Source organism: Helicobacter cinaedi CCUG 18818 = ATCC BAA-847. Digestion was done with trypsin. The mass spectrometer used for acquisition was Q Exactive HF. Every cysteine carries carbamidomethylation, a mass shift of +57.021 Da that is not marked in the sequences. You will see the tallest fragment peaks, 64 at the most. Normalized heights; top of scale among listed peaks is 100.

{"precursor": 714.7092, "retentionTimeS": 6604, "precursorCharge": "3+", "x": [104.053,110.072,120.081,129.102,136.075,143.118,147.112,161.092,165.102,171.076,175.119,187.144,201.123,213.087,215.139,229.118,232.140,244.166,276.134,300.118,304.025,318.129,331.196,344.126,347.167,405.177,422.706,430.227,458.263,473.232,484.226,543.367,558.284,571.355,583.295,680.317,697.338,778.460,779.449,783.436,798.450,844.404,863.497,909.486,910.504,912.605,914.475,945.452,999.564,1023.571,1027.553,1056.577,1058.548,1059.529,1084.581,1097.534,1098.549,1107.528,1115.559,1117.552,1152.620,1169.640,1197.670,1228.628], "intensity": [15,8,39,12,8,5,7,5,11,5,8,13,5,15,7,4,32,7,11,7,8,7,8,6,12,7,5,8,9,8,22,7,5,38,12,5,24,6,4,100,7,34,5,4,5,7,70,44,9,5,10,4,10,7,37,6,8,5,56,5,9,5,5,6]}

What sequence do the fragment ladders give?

The neutral mass of the precursor (m/z 714.7092, 3+) is 2141.106 Da.

With water plus a proton (19.018) as the starting point, the y ladder from the C-terminus reads:
y1 175.119: +156.101 = R
y2 232.140: +57.021 = G
y3 347.167: +115.027 = perhaps D
y4 484.226: +137.059 = H
y5 583.295: +99.069 = V
y6 697.338: +114.043 = N
y7 844.404: +147.066 = F
y8 945.452: +101.048 = T
y10 1115.559: +170.107 = a gap (could be A + V, or G + L/I, in either order)
Step from the last y ion to MH+: 1026.55 = an unresolved gap

b ladder (N-terminus first), start = proton (1.007):
b 571.355: +570.348 = an unresolved gap
b 783.436: +212.081 = a gap (could be D + P, in either order)
b 914.475: +131.039 = M
b 1027.553: +113.078 = L/I
b 1084.581: +57.028 = G
b 1197.670: +113.089 = L/I

Putting the steps together: [570.348 Da][212.081 Da]MLGLTFNVH[115.027 Da]GR. This is not a full sequence. L is written for L/I.

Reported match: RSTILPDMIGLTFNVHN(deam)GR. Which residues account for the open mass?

Gap 570.348 -> RSTIL (570.349)
Gap 212.081 -> PD (212.080)
Gap 115.027 -> N(deam) (115.027)
Calculated mass 2141.105 Da; observed 2141.106 Da.

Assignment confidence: 99%
Fragment annotation: 783.436: b7, 914.475: b8, 1115.559: y10, 945.452: y8, 120.081: immonium F, 571.355: b5, 1084.581: b10, 844.404: y7, 232.140: y2, 697.338: y6, 484.226: y4, 213.087: int. PD, 104.053: immonium M, 187.144: int. TI-28, 347.167: y3, 583.295: y5, 1027.553: b9, 999.564: a9, 473.232: y8^2, 175.119: y1, 110.072: immonium H, 215.139: int. TI, 344.126: int. PDM, 1197.670: b11, 422.706: y7^2, 558.284: y10^2, 680.317: y6-17